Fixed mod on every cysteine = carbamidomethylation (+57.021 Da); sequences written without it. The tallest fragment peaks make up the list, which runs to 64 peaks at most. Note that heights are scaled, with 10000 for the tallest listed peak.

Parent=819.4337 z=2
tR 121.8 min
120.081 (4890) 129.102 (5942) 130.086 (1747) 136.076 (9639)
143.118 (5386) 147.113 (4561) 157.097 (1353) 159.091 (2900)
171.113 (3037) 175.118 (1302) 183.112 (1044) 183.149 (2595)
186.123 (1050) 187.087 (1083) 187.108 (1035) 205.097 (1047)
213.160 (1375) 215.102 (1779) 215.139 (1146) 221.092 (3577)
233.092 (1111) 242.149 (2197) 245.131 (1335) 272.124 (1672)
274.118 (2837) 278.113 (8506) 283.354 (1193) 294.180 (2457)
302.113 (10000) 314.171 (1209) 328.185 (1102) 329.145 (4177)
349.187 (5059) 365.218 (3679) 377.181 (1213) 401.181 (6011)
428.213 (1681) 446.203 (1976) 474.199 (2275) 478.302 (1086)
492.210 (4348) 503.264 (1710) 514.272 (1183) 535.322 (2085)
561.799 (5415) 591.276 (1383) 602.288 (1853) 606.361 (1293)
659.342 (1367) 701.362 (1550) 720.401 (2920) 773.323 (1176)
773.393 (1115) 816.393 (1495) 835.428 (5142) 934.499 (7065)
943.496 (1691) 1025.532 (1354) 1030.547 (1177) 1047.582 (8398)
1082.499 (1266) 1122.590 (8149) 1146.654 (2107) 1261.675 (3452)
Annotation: 147.113 = y1, 294.180 = y2, 365.218 = y3, 478.302 = y4, 535.322 = y5, 606.361 = y6, 720.401 = y7, 835.428 = y8, 934.499 = y9, 1047.582 = y10, 1146.654 = y11, 1261.675 = y12, 221.092 = b2, 278.113 = b3, 377.181 = b4, 492.210 = b5, 591.276 = b6, 129.102 = y1-H2O, 130.086 = y1-NH3, 1030.547 = y10-NH3, 474.199 = b5-H2O, 349.187 = a4, 143.118 = int(GI-CO), 157.097 = int(GV), 171.113 = int(GI), 187.108 = int(VD-CO), 213.160 = int(VL), 215.102 = int(VD), 242.149 = int(AGI), 272.124 = int(GVD), 314.171 = int(VDV), 328.185 = int(DVL), 329.145 = int(VN(deam)N), 120.081 = imm F, 136.076 = imm Y
Proposed peptide: YGGVDVLVN(deam)NAGIAFK (95%)
PTMs: deamidation on N9 | Precursor mass error: +4.1 ppm | From protein: carbonyl reductase (NADPH) (cbr1, A0A1L2DSA5) | Position in protein: 79-94 | Species: Dicentrarchus labrax | Neutral mass: 1636.853 Da | Order not fixed by the main ion series: Y1-G2

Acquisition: Sample species: Dicentrarchus labrax. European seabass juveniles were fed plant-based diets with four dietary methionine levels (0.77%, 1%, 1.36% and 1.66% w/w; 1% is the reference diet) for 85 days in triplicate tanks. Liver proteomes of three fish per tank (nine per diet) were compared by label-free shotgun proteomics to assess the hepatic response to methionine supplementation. Sample conditions: material: liver; time: 85 days of feeding. Digest: trypsin. The mass spectrometer was Q Exactive.